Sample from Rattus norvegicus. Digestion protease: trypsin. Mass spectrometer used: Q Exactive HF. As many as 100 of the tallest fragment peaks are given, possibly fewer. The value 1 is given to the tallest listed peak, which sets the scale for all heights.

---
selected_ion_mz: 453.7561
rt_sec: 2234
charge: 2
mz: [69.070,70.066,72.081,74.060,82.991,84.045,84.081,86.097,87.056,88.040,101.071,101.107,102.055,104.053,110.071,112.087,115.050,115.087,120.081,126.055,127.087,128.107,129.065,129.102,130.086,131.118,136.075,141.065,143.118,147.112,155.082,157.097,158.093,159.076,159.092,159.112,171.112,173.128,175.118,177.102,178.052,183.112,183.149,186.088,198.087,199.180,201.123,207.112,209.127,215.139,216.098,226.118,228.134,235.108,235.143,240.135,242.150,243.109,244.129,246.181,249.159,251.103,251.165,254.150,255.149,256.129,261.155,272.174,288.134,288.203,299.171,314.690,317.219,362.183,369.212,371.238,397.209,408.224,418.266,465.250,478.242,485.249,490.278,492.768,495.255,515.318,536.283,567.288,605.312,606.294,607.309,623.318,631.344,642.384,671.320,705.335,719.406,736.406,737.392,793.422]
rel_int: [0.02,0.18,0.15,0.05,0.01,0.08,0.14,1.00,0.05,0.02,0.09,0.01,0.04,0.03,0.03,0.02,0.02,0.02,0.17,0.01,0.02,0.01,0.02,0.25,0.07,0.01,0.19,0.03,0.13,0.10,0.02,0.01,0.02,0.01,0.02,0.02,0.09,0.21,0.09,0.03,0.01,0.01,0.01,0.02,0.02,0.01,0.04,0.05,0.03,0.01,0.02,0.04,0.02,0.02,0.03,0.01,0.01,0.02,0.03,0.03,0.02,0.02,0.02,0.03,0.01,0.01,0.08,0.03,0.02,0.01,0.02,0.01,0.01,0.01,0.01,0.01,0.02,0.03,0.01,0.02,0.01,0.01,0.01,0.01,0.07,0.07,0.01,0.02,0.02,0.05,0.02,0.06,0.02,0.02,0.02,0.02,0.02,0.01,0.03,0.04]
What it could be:
1) LGIQSFNK - almost certain
Chemical formula: C41H67N11O12; Calculated mass: 905.4971 Da; Share of listed intensity explained: 56%; Backbone bonds with an ion: 7 of 7
Interpreted peaks: 147.112 is y1, 261.155 is y2, 408.224 is y3, 495.255 is y4, 623.318 is y5, 736.406 is y6, 793.422 is y7, 397.209 is y7(2+), 171.112 is b2, 129.102 is y1-18, 130.086 is y1-17, 244.129 is y2-17, 605.312 is y5-18, 606.294 is y5-17, 143.118 is a2, 198.087 is internal QS-18, 207.112 is internal SF-28, 216.098 is internal QS, 235.108 is internal SF, 242.150 is internal IQ, 299.171 is internal GIQ, 84.045 is immonium Q-17, 84.081 is immonium K-17, 86.097 is immonium L/I, 87.056 is immonium N, 101.071 is immonium Q, 101.107 is immonium K, 120.081 is immonium F
Looks chimeric with: GGAGFPTGLK (2+, m/z 452.75): 115.050 is b2, 186.088 is b3, 243.109 is b4, 317.219 is y3, 418.266 is y4, 515.318 is y5, 719.406 is y7